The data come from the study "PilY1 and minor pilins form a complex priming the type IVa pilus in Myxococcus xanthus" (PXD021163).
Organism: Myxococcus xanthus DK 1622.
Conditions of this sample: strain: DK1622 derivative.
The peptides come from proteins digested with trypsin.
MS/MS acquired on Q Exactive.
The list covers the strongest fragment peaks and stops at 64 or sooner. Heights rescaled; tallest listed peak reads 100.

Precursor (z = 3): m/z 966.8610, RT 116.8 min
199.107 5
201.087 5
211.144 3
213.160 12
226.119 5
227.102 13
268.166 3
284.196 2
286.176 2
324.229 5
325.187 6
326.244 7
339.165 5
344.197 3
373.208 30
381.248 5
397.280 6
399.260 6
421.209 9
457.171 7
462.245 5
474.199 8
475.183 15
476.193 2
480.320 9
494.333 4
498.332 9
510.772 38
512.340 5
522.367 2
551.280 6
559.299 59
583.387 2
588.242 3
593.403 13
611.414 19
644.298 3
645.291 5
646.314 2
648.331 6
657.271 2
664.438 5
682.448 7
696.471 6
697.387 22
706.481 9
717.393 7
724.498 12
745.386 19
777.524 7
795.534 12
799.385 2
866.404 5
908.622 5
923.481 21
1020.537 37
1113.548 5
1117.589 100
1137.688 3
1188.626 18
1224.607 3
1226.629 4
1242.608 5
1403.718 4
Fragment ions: 373.21 is y3 +PEK; 697.39 is y6 +PQV; 923.48 is y8 +PE; 462.25 is y8²⁺; 1020.54 is y9 +P; 510.77 is y9²⁺; 1117.59 is y10 +P; 559.30 is y10²⁺; 1188.63 is y11 +A; 213.16 is b2 +LV; 326.24 is b3 +L; 397.28 is b4 +A; 498.33 is b5 +T; 611.41 is b6 +L; 724.50 is b7 +L; 795.53 is b8 +A; 908.62 is b9 +L; 1137.69 is b11 +DN; 480.32 is b5-H2O; 593.40 is b6-H2O; 706.48 is b7-H2O; 777.52 is b8-H2O; 199.11 is int(PE-CO); 226.12 is int(PQ); 227.10 is int(PE); 268.17 is int(VAP); 284.20 is int(VLA); 286.18 is int(LAT); 325.19 is int(PQV); 399.26 is int(LATL); 421.21 is int(PPPE); 474.20 is int(PNFD); 551.28 is int(PEPQV); 648.33 is int(PPEPQV)
Sequences that fit:
  LVLATLLALDNPNFDVAPPPEPQVPEK via the M+1 peak [85%]
  LVLATLLALDDPNFDVAPPPEPQVPEK [5%]
The fragments do not clearly separate these candidates.
PTMs: none
Monoisotopic mass: 2896.5586 Da
Precursor neutral mass: 2897.561 Da (M+1 peak)
Residues the ladder does not order: L1-V2, D10-N11, P12-V16, P20-E21, P22-V24, P25-K27